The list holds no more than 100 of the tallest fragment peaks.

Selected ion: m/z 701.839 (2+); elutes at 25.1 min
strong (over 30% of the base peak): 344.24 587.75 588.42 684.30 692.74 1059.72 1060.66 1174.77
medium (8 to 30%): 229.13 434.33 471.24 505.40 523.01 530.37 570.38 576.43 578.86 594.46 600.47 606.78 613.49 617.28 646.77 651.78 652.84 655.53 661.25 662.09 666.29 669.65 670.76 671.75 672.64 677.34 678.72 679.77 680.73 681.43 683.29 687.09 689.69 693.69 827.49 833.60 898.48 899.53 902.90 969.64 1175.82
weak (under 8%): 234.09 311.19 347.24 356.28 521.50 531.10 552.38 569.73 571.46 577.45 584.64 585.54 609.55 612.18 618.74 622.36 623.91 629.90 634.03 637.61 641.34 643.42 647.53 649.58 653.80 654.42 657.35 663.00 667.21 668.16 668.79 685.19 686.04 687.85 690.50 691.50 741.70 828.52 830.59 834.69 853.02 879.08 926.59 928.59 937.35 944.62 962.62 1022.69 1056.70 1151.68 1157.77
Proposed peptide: VEDPEEGAAASLSK
Est. probability: 99%
Competing matches: n/a
Modifications: none
Chemical formula: C58H95N15O25
Cleavages seen: 9 of 13
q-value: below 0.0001
Precursor neutral mass: 1401.663 Da
Order not shown by the fragments: V1-E2, E6-A8, S13-K14
Annotated peaks: 229.13 b2; 234.09 y2; 344.24 b3; 347.24 y3; 434.33 y4; 505.40 y5; 530.37 y11++; 552.38 b5-H2O; 570.38 b5; 571.46 b5 isotope; 576.43 y6; 577.45 y6 isotope; 587.75 y12++; 681.43 b6-H2O; 692.74 precursor-H2O++; 827.49 b8; 828.52 b8 isotope; 833.60 y9; 834.69 y9 isotope; 898.48 b9; 944.62 y10-H2O; 962.62 y10; 969.64 b10; 1059.72 y11; 1060.66 y11 isotope; 1151.68 b12-H2O; 1174.77 y12; 1175.82 y12 isotope

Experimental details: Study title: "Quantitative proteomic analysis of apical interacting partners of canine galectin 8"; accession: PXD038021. Species sampled: Canis lupus familiaris. Recorded for this sample: treatment: GST-galectin 8 pull-down; extract: apical biotinylation and two-step affinity purification. enzyme=trypsin. How were the spectra acquired? On LTQ Orbitrap Elite, using CID. Fragment m/z values are accurate only to about 0.5.